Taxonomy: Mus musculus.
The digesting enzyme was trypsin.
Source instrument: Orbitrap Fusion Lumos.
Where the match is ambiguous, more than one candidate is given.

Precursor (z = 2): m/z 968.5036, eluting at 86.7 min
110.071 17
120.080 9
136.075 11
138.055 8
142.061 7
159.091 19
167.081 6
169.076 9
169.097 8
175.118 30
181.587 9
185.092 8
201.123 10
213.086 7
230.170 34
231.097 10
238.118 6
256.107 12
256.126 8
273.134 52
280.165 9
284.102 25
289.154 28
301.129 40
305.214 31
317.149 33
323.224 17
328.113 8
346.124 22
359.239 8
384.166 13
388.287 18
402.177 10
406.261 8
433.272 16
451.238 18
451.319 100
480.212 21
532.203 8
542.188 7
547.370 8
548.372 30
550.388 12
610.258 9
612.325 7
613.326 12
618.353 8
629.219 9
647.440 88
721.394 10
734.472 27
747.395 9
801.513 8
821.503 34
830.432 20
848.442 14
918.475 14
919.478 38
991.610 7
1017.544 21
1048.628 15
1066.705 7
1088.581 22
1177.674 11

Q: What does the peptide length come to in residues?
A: Length: 15 residues.

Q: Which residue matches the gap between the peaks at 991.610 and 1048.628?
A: The spacing comes out at 57.018. That corresponds to glycine (G), residue mass 57.021.

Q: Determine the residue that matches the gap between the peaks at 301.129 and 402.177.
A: Taking the difference yields 101.048, in agreement with threonine (T), residue mass 101.048.

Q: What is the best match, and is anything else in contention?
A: NWTEDIEGGISSPVK[+304.2071]
Probability: 99%

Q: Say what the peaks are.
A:
y1: 451.32
y3: 647.44
a2: 273.13
b2: 301.13
y5: 821.50
intact tag: 305.21
y4: 734.47
b2-NH3: 284.10
int(TED): 346.12
Imm-W: 159.09
y8: 1048.63
b3-H2O: 384.17
y2: 550.39
y9: 1177.67
b3: 402.18
b5-NH3: 629.22
int(TED-H2O): 328.11
int(WTED): 532.20
y7: 991.61

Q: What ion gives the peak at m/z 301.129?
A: The ion at m/z 301.129 is b2, corresponding to the first 2 residues (NW), charge 1+.

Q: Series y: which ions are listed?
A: y1, y2, y3, y4, y5, y7, y8 and y9.

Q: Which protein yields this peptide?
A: Nuclear factor 1 C-type (Nfic, P70255), residues 312 to 326.

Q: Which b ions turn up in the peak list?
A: b2 and b3.